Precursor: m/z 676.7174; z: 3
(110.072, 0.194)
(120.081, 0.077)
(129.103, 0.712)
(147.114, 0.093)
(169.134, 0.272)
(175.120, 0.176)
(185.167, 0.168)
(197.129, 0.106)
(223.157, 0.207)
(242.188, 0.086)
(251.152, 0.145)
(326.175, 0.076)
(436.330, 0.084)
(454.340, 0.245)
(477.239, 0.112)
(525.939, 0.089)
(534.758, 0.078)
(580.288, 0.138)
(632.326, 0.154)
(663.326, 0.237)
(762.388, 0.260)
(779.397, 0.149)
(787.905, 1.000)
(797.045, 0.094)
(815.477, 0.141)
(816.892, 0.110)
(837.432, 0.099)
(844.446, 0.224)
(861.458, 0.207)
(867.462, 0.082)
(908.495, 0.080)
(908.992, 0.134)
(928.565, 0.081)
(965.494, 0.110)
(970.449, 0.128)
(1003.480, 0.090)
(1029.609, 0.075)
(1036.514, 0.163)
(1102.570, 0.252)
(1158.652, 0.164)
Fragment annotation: y1 +R = 175.120, y5 = 580.288, y7 +EK = 837.432, y8 +Q = 965.494, y9 +A = 1036.514, y11^2 +NL = 632.326, y14^2 +PVD = 787.905, y15^2 +L = 844.446, y16^2 +K = 908.495, b4 = 454.340, y14-NH3^2 = 779.397, b4-H2O = 436.330, a2 = 185.167, internal-PV-CO = 169.134, internal-PV = 197.129, internal-LK = 242.188, immonium F = 120.081, y16^2 iso1 = 908.992
Best match: VLKLPVDNLAQEKFGNSR
ID confidence: 0.99
Also possible: none
Modified residues: none | Formula: C90H150N26O27 | Calculated mass: 2027.1164 Da | Precursor error: +6.9 ppm | Backbone bonds with an ion: 9 of 17 | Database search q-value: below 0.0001 | From protein: 2-oxoglutarate oxidoreductase (DEACI_2536, A0A8S0XC69) | Protein positions: 109-126 | Taxon: Acididesulfobacillus acetoxydans | Stretches of unproven order: V1-L2, P5-D7, N8-L9, E12-K13, F14-S17

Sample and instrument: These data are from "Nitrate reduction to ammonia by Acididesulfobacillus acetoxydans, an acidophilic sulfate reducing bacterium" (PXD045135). Sample origin: Acididesulfobacillus acetoxydans. Sample conditions: strain: DSM 29876; material: cells; medium: anoxic basal medium with glycerol and yeast extract; time: mid-exponential phase; treatment: nitrate as electron acceptor (20 mM nitrate). Protein digestion was performed with trypsin. Instrument: Orbitrap Exploris 480; fragmentation: HCD.